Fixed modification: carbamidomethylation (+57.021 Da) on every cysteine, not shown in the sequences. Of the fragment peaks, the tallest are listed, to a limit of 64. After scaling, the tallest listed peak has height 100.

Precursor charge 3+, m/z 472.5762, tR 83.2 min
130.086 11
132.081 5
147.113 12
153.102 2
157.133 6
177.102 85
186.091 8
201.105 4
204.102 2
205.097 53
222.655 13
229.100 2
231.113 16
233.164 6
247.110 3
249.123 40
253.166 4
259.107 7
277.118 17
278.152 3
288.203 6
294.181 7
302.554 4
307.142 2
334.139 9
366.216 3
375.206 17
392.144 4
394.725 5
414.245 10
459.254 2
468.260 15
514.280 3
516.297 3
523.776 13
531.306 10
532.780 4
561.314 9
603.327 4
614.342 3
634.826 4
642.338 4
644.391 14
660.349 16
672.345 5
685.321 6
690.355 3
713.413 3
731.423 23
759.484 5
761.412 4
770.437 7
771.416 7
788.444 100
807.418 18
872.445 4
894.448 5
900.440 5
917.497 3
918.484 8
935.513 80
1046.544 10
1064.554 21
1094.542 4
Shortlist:
  FGFEFGSLRPMK (prob. 0.99)
Modified residues: none | Molecular formula: C67H98N16O16S | Precursor mass error: +0.0 ppm | Taxon: Cajanus cajan | Order taken from the database: none
Annotated peaks:
ion	m/z
y1-NH3	130.086
y1	147.113
a2	177.102
internal PM-CO	201.105
b2	205.097
internal PM	229.100
internal FE-CO	249.123
internal FE-H2O	259.107
internal FE	277.118
y2	278.152
internal GFE	334.139
y6^2	366.216
y3	375.206
y7^2	394.725
internal GSLR	414.245
y8-H2O^2	459.254
y8^2	468.260
y4-NH3	514.280
y9-H2O^2	523.776
y4	531.306
y9^2	532.780
y11^2	634.826
y5	644.391
y6-H2O	713.413
y6	731.423
y7-H2O	770.437
y7-NH3	771.416
y7	788.444
y8-H2O	917.497
y8-NH3	918.484
y8	935.513
y9-H2O	1046.544
y9	1064.554

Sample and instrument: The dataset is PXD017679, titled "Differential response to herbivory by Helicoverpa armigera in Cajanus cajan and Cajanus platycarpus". This one is from Cajanus cajan. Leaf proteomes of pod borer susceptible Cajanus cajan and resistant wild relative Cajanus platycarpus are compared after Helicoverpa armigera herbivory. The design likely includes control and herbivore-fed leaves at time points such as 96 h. Leaf protein extraction, FASP digestion with trypsin, C18 stage-tip cleanup, LC-MS/MS on Q Exactive HF. The sample: material: leaf. Digestion enzyme: trypsin. The experiment used Q Exactive HF as its mass spectrometer.